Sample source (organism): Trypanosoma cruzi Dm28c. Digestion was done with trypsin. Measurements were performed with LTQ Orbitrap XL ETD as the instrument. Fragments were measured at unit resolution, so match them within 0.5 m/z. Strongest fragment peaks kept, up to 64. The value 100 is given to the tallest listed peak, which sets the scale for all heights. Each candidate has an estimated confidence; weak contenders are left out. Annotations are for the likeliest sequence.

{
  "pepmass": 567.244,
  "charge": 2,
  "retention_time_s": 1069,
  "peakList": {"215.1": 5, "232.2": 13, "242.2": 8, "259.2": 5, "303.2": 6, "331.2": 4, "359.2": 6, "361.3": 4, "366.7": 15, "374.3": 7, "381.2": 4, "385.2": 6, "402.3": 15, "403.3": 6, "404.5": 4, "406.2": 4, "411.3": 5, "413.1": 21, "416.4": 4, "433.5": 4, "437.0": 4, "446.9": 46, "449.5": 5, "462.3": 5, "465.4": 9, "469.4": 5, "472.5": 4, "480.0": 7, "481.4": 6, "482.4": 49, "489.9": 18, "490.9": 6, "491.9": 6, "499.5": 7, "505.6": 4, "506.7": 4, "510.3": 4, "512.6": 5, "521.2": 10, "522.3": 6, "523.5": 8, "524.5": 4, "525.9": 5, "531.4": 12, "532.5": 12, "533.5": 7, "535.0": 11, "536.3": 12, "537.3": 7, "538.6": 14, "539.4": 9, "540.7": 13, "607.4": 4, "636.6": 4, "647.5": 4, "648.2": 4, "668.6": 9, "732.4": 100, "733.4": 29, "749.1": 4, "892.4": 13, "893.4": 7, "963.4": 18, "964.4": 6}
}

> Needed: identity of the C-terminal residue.
Arginine, written R.

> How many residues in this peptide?
The peptide has 10 residues.

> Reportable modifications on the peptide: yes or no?
Yes. Modification(s): carbamidomethylation on C4 and carbamidomethylation on C7.

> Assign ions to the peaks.
232.2: y2, 361.3: y3, 521.2: y4, 732.4: y6, 366.7: y6(2+), 892.4: y7, 446.9: y7(2+), 963.4: y8, 482.4: y8(2+), 242.2: b3, 402.3: b4, 374.3: a4, 403.3: b4+i, 733.4: y6+i, 893.4: y7+i, 964.4: y8+i

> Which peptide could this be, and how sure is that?
AVAC(cam)PNC(cam)EGR [confident]

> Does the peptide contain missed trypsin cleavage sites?
No missed cleavages.

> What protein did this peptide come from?
Heat shock protein DNAJ (TCDM_06863, V5AVT4), residues 96 to 105.

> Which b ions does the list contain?
b3 and b4.